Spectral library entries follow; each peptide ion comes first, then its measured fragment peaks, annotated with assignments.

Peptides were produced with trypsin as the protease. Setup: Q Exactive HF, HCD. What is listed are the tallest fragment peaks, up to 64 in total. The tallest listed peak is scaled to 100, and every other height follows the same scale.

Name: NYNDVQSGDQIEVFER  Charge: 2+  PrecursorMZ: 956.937
142.191;22 168.283;20 226.116;29 250.117;26(a2) 275.331;20 278.112;39(b2)
393.140;21(YND internal) 451.226;44(y3) 507.181;49(b4) 558.630;19 578.254;30 679.338;40(y5)
716.402;32 782.603;19 828.443;23 902.452;34 920.472;49(y7) 939.467;25
947.432;27 947.951;34 1092.522;69(y9) 1129.588;22 1179.567;100(y10) 1289.597;33(y11-H2O)
1291.587;23 1307.618;86(y11) 1406.688;38(y12) 1521.703;47(y13) 1585.827;24
Certainty: almost certain

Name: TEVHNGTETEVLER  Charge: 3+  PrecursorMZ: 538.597
120.080;20 129.102;73 130.086;16 136.075;90 140.071;11 143.117;14
147.112;23 173.128;39 175.119;49(y1) 180.102;49 185.092;13 185.164;20
187.144;13 189.087;10 201.123;19 203.102;38(a2) 207.112;31 213.087;13(b2-H2O)
215.139;21(LE-CO internal) 231.096;50(b2) 235.107;20 237.134;11(VH internal) 243.133;19(LE internal) 261.127;12
287.137;11(y2-NH3) 304.160;33(y2) 392.267;10 417.244;81(y3) 426.191;10 438.253;22
462.269;11 467.218;12(b4) 502.262;25 516.313;100(y4) 533.272;12 619.362;10
627.338;10(y5-H2O) 645.351;54(y5) 661.368;10 667.322;10 692.345;10(y12²⁺) 719.396;10
721.323;28(b7-H2O) 739.333;17(b7) 746.402;54(y6) 748.359;12(y13-NH3²⁺) 770.328;10 783.511;13
788.427;23 796.338;10 815.395;54 827.841;15 833.444;29 848.423;15
850.365;25(b8-H2O) 863.387;30 868.375;35(b8) 875.492;37 876.459;9 887.508;10
909.378;13 951.413;14(b9-H2O) 962.462;20 1098.451;14
Certainty: almost certain

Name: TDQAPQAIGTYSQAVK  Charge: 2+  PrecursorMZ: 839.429
129.102;11(y1-H2O) 130.086;6(y1-NH3) 133.042;5 136.076;6(immonium Y) 140.292;4 147.112;10(y1)
149.663;3 172.109;5(QA-CO internal) 188.026;3 189.086;4(a2) 198.124;5(PQ-CO internal) 199.145;4
200.102;8(QA internal) 217.081;8(b2) 226.118;21(PQ internal) 244.092;6(DQ internal) 272.893;4 297.155;20(QAP internal)
312.781;3 327.127;7(b3-H2O) 343.124;9 345.140;49(b3) 368.192;4(APQA internal) 388.181;5(a4)
398.164;6(b4-H2O) 399.160;4 410.238;12(PQAI internal) 416.176;27(b4) 445.274;4(y4) 511.292;4
532.311;8(y5) 532.415;3 548.012;3 605.296;4 623.325;6(y12-NH3²⁺) 631.839;38(y12²⁺)
684.348;6 694.316;4(b7-H2O) 695.379;4(y6) 702.836;13 706.800;4 712.319;5(b7)
732.347;4 790.857;6 796.416;6(y7) 808.403;3 825.410;7(b8) 830.886;6
831.383;9 835.451;4 853.440;61(y8) 949.432;7 966.525;27(y9) 1037.562;26(y10)
1145.493;5 1148.581;7(y11-NH3) 1165.608;7(y11) 1244.644;7(y12-H2O) 1262.667;100(y12) 1303.607;8
1318.607;5 1333.691;12(y13) 1334.723;7 1404.658;7
Certainty: almost certain